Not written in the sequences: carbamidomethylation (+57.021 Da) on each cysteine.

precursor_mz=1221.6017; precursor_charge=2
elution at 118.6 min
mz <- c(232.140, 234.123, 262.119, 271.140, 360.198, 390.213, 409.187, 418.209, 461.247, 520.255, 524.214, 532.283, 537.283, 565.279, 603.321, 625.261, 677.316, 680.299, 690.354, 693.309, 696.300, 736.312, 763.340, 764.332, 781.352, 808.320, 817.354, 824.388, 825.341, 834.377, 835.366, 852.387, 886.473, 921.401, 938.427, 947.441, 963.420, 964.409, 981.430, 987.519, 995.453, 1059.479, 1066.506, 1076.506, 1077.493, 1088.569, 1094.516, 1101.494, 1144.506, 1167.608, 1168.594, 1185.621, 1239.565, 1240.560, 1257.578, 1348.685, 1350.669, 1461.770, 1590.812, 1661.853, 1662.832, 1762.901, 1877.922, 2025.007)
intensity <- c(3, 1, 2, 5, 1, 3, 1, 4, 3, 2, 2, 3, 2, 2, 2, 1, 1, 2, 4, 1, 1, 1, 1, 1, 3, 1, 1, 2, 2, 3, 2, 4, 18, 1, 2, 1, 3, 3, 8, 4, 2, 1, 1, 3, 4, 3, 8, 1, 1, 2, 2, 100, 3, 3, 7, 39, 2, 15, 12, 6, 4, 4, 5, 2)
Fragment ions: {"y2": 232.14, "y3": 360.20, "y4": 461.25, "y5": 532.28, "y6": 603.32, "y7": 690.35, "y9": 886.47, "y10": 987.52, "y11": 1088.57, "y12": 1185.62, "y13": 1348.69, "y14": 1461.77, "y15": 1590.81, "y16": 1661.85, "y17": 1762.90, "y18": 1877.92, "y19": 2025.01, "b3": 271.14, "b4": 418.21, "b5": 565.28, "b6": 680.30, "b7": 781.35, "b8": 852.39, "b9": 981.43, "b10": 1094.52, "b11": 1257.58, "y12-H2O": 1167.61, "y12-NH3": 1168.59, "b7-H2O": 763.34, "b7-NH3": 764.33, "b8-H2O": 834.38, "b8-NH3": 835.37, "b9-H2O": 963.42, "b9-NH3": 964.41, "b10-H2O": 1076.51, "b10-NH3": 1077.49, "b11-H2O": 1239.57, "b11-NH3": 1240.56, "a4": 390.21, "a5": 537.28, "a8": 824.39, "NF-CO internal": 234.12, "NF internal": 262.12, "NFF internal": 409.19, "NFFD internal": 524.21}
Proposed peptides:
  GVNFFDTAELYPTTPVSAATQGR [0.99]
Chemical formula: C109H164N28O36
Calculated monoisotopic mass: 2441.1863 Da
Precursor mass error: +1.0 ppm

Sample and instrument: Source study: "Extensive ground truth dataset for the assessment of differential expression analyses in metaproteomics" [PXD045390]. For digestion, trypsin was used. Peptides were fragmented with HCD and the spectra were recorded on Orbitrap Exploris 480.